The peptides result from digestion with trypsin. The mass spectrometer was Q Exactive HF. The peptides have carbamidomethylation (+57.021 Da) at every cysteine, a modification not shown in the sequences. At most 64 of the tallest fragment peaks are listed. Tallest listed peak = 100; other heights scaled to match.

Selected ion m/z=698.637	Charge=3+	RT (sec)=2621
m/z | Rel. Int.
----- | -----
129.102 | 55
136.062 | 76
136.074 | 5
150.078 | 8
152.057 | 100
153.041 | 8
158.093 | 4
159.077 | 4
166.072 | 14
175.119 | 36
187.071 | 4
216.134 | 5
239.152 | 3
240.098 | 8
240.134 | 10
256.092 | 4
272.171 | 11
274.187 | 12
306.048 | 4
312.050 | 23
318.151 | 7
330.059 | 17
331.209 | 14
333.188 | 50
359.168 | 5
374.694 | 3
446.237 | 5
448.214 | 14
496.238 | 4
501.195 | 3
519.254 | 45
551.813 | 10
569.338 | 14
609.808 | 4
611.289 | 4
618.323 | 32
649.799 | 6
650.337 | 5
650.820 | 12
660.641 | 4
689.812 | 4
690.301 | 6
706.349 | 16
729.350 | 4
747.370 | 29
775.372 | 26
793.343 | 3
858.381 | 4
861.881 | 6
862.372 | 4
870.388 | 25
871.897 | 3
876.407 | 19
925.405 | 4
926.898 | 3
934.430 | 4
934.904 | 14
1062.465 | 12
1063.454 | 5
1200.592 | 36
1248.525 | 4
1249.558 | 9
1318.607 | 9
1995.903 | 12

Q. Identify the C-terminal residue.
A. Residue: arginine (R).

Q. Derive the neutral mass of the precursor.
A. 2092.889 Da, from (m/z − 1.00728) × 3.

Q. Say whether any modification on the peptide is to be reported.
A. Yes. Modification(s): phosphorylation on S6.

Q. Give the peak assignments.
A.
y1 175.119
y3 333.188
y4 448.214
y5 519.254
y6 618.323
y7 747.370
y8 876.407
y10 1062.465
y12 1248.525
y1-NH3 158.093
y7-H2O 729.350
y16-H3PO4++ 870.388
b2-H2O 239.152
b2-NH3 240.134
b6-H3PO4++ 374.694
b9-H3PO4++ 496.238
b11-H3PO4 1249.558
b12-H3PO4++ 689.812

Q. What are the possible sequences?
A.
* KQHRES[Phospho]GEGEEEVADSAR, very strong, 99%

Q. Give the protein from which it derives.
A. Leucine-rich repeat-containing protein 47 (Lrrc47, Q505F5), residues 288 to 305.

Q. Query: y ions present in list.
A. y1, y3, y4, y5, y6, y7, y8, y10 and y12.

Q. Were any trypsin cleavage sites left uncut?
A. The number of missed sites is 2: after K1 and R4.